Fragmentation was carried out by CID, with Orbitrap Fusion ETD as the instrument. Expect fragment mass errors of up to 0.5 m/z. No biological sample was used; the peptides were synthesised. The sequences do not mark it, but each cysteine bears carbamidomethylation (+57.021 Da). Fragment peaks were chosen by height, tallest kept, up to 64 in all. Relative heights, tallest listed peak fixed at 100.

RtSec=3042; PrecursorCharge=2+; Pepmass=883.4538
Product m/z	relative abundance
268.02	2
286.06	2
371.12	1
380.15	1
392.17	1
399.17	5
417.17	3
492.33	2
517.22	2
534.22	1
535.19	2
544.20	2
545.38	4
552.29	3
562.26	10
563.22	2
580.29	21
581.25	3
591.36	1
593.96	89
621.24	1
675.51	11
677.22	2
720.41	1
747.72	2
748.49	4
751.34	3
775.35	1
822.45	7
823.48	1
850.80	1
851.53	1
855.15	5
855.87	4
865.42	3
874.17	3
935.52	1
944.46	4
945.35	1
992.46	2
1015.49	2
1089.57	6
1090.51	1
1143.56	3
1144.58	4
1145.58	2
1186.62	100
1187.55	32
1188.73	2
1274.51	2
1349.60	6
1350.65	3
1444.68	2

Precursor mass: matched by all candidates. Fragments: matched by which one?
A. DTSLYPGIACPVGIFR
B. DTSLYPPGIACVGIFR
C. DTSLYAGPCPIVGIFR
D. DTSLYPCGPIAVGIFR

The peptide is DTSLYPPGIACVGIFR (B).

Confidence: 99%
Matched peaks:
m/z 591.36: y_5
m/z 751.34: y_6
m/z 822.45: y_7
m/z 1089.57: y_10
m/z 545.38: y_10^2
m/z 1186.62: y_11
m/z 593.96: y_11^2
m/z 1349.60: y_12
m/z 675.51: y_12^2
m/z 417.17: b_4
m/z 580.29: b_5
m/z 944.46: b_9
m/z 1015.49: b_10
m/z 399.17: b_4-H2O
m/z 562.26: b_5-H2O
m/z 552.29: a_5
m/z 563.22: b_5-H2O+i
m/z 581.25: b_5+i
m/z 823.48: y_7+i
m/z 945.35: b_9+i
m/z 1090.51: y_10+i
m/z 1187.55: y_11+i
m/z 1350.65: y_12+i